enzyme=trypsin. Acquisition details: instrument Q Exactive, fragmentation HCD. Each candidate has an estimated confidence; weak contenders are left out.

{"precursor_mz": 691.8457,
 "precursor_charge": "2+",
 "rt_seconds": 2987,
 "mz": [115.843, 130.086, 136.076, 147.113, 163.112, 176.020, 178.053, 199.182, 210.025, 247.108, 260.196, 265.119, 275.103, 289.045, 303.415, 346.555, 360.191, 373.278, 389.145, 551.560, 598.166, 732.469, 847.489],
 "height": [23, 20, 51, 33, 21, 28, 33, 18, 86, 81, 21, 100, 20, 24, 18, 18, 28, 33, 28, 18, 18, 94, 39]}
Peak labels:
  130.086 y(1)-17
  136.076 imm Y
  147.113 y(1)
  260.196 y(2)
  265.119 a(2)
  275.103 b(2)-18
  360.191 int. PVY
  373.278 y(3)
  389.145 b(3)-18
  732.469 y(6)
  847.489 y(7)
Peptide: EYNEDPVYLLK
Match confidence: high
Molecular formula: C64H95N13O21 | Calculated mass: 1381.6765 Da | Share of listed intensity explained: 55% | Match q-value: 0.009 | Order not shown by the fragments: E1-E4, P6-Y8